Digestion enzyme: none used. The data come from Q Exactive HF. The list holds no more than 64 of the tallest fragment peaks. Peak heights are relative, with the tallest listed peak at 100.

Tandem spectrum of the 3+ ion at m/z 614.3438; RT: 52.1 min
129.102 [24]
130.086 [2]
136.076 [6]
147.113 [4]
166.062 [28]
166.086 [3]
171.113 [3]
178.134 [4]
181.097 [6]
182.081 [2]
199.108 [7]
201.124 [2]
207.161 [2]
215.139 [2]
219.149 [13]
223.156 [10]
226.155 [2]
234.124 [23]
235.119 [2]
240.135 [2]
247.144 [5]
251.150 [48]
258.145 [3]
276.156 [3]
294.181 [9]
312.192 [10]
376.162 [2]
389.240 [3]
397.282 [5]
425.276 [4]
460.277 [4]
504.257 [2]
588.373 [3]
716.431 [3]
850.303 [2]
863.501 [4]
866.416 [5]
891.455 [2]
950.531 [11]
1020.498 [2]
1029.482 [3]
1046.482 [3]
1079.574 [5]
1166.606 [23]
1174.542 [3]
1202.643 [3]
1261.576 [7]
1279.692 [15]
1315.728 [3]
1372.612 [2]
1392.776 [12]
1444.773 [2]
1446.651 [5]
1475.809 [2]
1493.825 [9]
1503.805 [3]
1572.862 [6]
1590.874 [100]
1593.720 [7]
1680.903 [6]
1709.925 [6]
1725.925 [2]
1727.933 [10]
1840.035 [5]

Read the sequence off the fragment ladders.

The precursor, m/z 614.3438 with charge state 3+, has neutral mass 1840.010 Da.

y ions, from the C-terminus, starting at water plus a proton (19.018):
y1 147.113: +128.095 = K
y2 276.156: +129.043 = E
y3 389.240: +113.084 = L/I
y4 460.277: +71.037 = A
y5 588.373: +128.096 = K
y6 716.431: +128.058 = Q
y7 863.501: +147.070 = F
y8 950.531: +87.030 = S
y9 1079.574: +129.043 = E
y10 1166.606: +87.032 = S
y11 1279.692: +113.086 = L/I
y12 1392.776: +113.084 = L/I
y13 1493.825: +101.049 = T
y14 1590.874: +97.049 = P
y15 1727.933: +137.059 = H
Gap between the last y ion and the whole peptide (MH+): 113.08 = L/I

The peptide matched here is IHPTIISESFQKALEK; its mass is calculated as 1840.009 Da. The steps do not tell L from I, so the letters chosen there are not shown by the ladders.

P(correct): 99%
Peak annotations: y1-H2O (129.102), y1-NH3 (130.086), y1 (147.113), internal-PT-CO (171.113), internal-PT-H2O (181.097), internal-PT (199.108), internal-IS (201.124), internal-TI (215.139), a2 (223.156), internal-HP (235.119), b2 (251.150), y2-H2O (258.145), y2 (276.156), internal-PTI-H2O (294.181), internal-PTI (312.192), y3 (389.240), internal-PTII (425.276), y4 (460.277), y5 (588.373), y6 (716.431), y7 (863.501), y8 (950.531), y9 (1079.574), y10 (1166.606), y11 (1279.692), y12 (1392.776), y13-H2O (1475.809), y13 (1493.825), y14-H2O (1572.862), y14 (1590.874), y15-H2O (1709.925), y15 (1727.933)